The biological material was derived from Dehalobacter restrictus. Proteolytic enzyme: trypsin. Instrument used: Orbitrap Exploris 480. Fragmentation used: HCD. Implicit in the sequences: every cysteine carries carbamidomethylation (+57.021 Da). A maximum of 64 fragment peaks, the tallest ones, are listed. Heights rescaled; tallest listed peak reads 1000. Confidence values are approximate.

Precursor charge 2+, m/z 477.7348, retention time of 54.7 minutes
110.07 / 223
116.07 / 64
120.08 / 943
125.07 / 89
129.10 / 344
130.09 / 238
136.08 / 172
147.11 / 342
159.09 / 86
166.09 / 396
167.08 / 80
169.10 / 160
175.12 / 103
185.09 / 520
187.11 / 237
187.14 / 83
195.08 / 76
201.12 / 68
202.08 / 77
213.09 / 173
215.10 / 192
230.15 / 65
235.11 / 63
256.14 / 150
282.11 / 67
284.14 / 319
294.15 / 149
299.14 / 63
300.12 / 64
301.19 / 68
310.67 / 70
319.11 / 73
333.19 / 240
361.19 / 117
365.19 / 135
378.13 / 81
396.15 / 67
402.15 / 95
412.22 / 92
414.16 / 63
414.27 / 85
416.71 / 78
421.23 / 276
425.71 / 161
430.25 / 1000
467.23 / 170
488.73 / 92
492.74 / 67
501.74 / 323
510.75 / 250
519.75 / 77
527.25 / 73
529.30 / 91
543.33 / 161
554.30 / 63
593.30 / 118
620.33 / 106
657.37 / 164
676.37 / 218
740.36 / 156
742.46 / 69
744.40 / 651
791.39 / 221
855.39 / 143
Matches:
* VDFDLAM[Oxidation]K 99%
Chemical formula: C42H67N9O14S
Theoretical neutral mass: 953.4528 Da
Precursor error: +2.3 ppm
Intensity explained: 33%
Bond coverage: 6 of 7
Source protein: Sulfide/dihydroorotate dehydrogenase-like FAD/NAD-binding protein (GQ588_06905, A0A857DI46)
Order not fixed by the main ion series: D4-L5
Identified fragments: 120.08 is imm(F), 129.10 is y1-H2O, 130.09 is y1-NH3, 147.11 is y1, 187.11 is a2, 215.10 is b2, 230.15 is y2-CH4SO, 294.15 is y2, 301.19 is y3-CH4SO, 365.19 is y3, 378.13 is DFD internal, 414.27 is y4-CH4SO, 529.30 is y5-CH4SO, 593.30 is y5, 676.37 is y6-CH4SO, 740.36 is y6, 791.39 is y7-CH4SO, 855.39 is y7